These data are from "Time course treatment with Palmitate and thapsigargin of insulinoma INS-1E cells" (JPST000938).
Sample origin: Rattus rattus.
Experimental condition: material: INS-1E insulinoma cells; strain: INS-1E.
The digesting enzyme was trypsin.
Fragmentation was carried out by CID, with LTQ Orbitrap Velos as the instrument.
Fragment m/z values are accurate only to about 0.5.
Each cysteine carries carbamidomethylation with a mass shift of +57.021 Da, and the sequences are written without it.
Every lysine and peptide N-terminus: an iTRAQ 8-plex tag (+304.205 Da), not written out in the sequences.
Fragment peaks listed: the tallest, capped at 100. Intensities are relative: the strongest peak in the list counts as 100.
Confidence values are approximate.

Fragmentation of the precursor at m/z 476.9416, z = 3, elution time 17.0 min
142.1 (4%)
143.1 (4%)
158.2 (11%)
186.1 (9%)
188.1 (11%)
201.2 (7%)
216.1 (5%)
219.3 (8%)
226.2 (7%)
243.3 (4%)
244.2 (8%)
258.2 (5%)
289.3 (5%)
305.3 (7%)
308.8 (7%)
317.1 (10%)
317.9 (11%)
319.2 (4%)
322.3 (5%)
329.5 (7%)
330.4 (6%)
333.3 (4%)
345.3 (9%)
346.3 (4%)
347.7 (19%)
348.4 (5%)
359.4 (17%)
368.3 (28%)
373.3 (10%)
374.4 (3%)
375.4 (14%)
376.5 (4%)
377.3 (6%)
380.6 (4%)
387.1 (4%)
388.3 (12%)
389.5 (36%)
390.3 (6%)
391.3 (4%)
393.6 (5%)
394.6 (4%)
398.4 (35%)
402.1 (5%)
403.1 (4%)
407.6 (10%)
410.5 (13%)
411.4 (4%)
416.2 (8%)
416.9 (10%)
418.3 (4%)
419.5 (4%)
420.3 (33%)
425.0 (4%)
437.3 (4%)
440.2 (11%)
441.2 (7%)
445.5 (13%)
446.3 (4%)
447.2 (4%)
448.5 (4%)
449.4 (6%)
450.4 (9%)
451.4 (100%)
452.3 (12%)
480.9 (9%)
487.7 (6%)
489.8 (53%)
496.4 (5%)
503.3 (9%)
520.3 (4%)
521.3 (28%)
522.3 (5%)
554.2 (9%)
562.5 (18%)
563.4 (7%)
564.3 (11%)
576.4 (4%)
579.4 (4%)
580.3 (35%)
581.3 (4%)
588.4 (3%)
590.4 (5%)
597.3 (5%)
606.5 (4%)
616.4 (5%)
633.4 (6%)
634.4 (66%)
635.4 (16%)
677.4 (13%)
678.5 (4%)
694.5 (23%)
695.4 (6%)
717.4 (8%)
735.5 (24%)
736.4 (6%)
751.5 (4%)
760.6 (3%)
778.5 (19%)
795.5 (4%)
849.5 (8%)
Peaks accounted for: y1 451.4 | y2 580.3 | y3 694.5 | y3++ 347.7 | y4 795.5 | y4++ 398.4 | b1 420.3 | b2 521.3 | b3 634.4 | b4 735.5 | b4++ 368.3 | b5 849.5 | b6++ 489.8 | y3-NH3 677.4 | y4-NH3 778.5 | b2-H2O 503.3 | b3-H2O 616.4 | b4-H2O++ 359.4 | b5-H2O++ 416.2 | b6-H2O++ 480.9 | y1 isotope 452.3 | b2 isotope 522.3 | y2 isotope 581.3 | b3 isotope 635.4 | y3-NH3 isotope 678.5 | y3 isotope 695.4 | b4 isotope 736.4
Interpretation: DTLTNEK
Assignment confidence: very strong
Precursor error: -3.6 ppm
Share of listed intensity explained: 54%
Bond coverage: 6 of 6
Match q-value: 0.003
From protein: Calcyclin-binding protein (Cacybp, Q6AYK6)
Protein positions: 29-35
Measured neutral mass: 1427.803 Da
Order taken from the database: none